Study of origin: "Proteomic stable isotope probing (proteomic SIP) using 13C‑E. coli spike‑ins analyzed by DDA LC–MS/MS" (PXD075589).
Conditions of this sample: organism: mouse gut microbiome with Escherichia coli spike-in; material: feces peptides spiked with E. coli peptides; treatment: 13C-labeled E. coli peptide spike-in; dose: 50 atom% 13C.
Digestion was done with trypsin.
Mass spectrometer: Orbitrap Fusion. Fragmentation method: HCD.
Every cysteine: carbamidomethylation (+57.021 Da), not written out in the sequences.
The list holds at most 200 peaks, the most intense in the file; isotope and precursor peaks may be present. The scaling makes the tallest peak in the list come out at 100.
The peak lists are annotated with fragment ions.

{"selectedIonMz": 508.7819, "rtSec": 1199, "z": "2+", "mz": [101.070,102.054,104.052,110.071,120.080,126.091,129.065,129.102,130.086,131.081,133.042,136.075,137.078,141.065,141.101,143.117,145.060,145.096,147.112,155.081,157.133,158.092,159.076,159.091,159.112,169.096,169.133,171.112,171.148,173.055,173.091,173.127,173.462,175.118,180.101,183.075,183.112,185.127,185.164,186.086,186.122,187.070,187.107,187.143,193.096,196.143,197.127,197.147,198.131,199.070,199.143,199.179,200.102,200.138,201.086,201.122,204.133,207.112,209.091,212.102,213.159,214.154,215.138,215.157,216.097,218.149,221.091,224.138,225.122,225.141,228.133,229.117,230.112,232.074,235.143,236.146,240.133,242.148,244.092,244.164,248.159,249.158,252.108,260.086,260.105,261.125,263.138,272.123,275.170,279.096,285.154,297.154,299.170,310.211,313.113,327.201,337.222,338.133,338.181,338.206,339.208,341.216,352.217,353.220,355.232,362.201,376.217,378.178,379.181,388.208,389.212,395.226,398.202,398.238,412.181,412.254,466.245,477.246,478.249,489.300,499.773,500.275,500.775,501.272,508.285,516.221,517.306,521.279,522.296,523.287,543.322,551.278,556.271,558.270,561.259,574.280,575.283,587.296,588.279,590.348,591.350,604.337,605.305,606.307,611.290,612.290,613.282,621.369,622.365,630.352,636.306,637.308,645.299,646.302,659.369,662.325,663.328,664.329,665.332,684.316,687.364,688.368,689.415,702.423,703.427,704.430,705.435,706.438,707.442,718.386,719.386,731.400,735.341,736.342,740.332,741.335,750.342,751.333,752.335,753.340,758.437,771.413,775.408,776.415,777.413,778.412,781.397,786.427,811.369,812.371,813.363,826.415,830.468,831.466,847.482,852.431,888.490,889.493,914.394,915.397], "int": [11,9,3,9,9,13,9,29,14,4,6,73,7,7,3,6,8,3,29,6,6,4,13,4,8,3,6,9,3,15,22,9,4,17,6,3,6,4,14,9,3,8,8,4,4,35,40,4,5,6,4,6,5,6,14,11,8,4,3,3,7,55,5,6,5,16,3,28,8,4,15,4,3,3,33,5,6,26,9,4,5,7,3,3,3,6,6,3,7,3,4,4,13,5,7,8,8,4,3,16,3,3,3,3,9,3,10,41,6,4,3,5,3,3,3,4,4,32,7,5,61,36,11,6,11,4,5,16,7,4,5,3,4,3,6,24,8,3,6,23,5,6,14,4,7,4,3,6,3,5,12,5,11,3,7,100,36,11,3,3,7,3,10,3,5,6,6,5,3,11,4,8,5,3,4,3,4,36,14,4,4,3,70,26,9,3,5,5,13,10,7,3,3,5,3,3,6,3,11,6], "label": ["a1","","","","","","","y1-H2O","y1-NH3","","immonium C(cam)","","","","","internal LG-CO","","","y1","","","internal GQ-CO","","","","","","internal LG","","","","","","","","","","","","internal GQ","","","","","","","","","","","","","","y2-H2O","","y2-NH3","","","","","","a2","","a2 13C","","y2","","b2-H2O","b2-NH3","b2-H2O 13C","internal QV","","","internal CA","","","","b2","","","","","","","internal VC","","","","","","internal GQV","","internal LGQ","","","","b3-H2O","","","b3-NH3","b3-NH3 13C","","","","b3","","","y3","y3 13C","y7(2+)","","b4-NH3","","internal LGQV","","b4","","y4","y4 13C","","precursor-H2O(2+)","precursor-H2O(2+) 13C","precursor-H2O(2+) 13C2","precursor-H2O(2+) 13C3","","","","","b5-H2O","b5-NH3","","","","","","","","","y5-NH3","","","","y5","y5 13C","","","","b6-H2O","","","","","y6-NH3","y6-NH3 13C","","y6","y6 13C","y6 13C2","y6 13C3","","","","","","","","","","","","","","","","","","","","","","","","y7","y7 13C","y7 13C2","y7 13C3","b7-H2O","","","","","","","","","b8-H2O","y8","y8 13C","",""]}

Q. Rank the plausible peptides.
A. QLLGQVCAK - confident, 99%

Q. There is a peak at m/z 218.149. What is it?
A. m/z 218.149 represents y2, namely the last 2 residues (AK), charge 1+.

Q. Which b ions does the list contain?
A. b2, b3 and b4.

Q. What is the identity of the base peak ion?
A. The peak at m/z 662.325 is y6: the last 6 residues (GQVCAK), charge 1+.

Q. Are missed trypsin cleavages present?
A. Missed cleavages: none.